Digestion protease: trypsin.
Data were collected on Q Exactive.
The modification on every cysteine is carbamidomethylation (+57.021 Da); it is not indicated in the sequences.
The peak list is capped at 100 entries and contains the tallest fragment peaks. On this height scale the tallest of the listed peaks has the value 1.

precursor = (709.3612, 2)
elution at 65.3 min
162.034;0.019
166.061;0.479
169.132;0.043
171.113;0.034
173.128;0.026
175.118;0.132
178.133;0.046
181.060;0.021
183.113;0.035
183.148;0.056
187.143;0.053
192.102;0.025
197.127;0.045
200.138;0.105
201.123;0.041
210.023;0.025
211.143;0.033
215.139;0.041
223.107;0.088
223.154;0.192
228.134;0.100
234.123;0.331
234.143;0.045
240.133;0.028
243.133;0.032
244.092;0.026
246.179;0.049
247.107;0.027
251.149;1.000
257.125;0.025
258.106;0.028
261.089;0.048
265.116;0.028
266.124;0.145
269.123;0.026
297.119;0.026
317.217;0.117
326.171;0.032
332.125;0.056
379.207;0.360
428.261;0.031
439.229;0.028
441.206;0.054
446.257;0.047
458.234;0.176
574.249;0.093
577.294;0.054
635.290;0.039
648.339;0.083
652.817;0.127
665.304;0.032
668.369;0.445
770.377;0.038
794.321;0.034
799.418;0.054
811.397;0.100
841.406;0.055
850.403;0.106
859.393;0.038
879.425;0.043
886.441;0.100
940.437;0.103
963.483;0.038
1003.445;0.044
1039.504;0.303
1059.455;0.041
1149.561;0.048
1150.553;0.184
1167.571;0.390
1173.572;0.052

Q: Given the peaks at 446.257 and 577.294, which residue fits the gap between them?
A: Subtraction gives 131.037, which matches the residue mass of methionine (M) (131.040).

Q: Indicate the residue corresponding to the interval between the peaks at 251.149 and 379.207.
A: The spacing comes out at 128.058. That corresponds to glutamine (Q), residue mass 128.059.

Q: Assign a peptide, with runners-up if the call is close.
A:
  IHQVEYAMEAVK | secure, 98%

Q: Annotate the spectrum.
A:
171.113: internal-AV
200.138: internal-QV-28
223.154: a2
228.134: internal-QV
246.179: y2
251.149: b2
261.089: internal-ME
266.124: internal-HQ
317.217: y3
332.125: internal-AME
379.207: b3
446.257: y4
577.294: y5
648.339: y6
652.817: y11^2
770.377: b6
811.397: y7
841.406: b7
940.437: y8
1039.504: y9
1149.561: y10-18
1150.553: y10-17
1167.571: y10

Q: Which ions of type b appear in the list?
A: b2, b3, b6 and b7.

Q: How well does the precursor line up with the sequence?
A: The expected m/z is 709.3608, making the error +0.5 ppm.